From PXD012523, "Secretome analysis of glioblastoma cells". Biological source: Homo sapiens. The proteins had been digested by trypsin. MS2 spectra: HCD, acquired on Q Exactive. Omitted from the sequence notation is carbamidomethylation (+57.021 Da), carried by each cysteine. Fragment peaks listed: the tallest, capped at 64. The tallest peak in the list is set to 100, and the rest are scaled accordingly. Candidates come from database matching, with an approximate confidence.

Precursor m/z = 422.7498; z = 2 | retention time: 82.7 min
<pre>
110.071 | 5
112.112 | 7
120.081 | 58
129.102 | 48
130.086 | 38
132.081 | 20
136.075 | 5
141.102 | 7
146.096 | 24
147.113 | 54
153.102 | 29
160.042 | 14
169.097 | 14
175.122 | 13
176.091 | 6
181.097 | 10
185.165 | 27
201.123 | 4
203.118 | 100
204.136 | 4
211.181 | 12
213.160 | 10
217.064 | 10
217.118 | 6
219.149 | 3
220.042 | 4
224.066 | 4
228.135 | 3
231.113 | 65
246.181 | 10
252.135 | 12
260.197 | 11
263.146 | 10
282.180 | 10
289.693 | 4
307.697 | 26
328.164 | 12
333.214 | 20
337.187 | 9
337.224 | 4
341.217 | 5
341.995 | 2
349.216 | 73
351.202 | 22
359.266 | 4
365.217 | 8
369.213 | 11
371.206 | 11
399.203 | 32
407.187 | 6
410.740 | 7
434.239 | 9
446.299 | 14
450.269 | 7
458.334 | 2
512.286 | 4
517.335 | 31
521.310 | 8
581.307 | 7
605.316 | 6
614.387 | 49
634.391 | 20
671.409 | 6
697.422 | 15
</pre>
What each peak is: 203.12 [a2], 231.11 [b2], 120.08 [imm. F], 147.11 [y1], 614.39 [y6], 129.10 [y1-H2O], 130.09 [y1-NH3], 399.20 [b4], 517.34 [y5], 307.70 [y6²⁺], 146.10 [a1], 333.21 [y3], 446.30 [y4], 169.10 [int. PA], 328.16 [b3], 369.21 [int. PALS], 371.21 [a4], 282.18 [int. PAL], 246.18 [y2], 581.31 [b6-H2O], 141.10 [int. PA-CO], 671.41 [y7], 512.29 [b5], 201.12 [int. LS]
Candidate sequences:
#1 [Delta:H(2)C(2)]-FGPALSVK (confidence 0.80)